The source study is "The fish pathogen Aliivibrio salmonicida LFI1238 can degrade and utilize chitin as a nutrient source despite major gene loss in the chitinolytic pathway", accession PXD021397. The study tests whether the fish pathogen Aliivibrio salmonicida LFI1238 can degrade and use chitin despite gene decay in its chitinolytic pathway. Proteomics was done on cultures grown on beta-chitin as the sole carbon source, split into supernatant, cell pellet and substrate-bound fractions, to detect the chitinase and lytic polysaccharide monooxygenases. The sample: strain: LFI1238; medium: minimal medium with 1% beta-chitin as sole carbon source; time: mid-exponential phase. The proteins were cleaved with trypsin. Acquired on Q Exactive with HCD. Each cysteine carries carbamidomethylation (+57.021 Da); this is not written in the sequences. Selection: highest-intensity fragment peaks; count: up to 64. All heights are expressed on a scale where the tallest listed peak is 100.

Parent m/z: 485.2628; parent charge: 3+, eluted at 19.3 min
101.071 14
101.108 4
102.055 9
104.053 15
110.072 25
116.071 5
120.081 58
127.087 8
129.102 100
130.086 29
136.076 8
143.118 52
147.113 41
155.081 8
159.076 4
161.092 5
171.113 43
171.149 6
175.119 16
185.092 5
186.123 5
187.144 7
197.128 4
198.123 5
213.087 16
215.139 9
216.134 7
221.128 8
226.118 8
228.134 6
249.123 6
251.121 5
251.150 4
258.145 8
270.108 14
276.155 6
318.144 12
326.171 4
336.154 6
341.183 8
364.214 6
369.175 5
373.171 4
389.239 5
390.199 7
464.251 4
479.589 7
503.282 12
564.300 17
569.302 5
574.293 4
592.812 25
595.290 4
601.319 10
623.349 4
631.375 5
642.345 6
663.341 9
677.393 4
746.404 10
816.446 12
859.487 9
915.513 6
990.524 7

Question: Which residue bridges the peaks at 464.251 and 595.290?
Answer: With a residue mass of 131.040, methionine (M) matches the gap of 131.039.

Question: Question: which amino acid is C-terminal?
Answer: Lysine, i.e. K.

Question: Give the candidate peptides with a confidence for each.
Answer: KSTFMLDKLNEK, probability 0.99

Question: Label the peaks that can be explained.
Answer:
a1 101.108
imm E 102.055
imm M 104.053
imm F 120.081
y1-H2O 129.102
y1-NH3 130.086
y1 147.113
b2-H2O 198.123
b2 216.134
y2-H2O 258.145
y2 276.155
int. STF-H2O 318.144
int. STF 336.154
y3-NH3 373.171
y3 390.199
b4 464.251
precursor-NH3³⁺ 479.589
y4 503.282
y9²⁺ 569.302
b5 595.290
y5 631.375
y11²⁺ 663.341
y6 746.404
y7 859.487
y8 990.524

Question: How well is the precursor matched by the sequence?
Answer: We calculate m/z 485.2622, so the error is +1.3 ppm.

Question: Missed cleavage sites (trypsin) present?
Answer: 2 skipped, after K1 and K8.

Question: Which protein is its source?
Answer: Protein PmbA (Protein TldE) (pmbA, B6EM96), residues 269 to 280.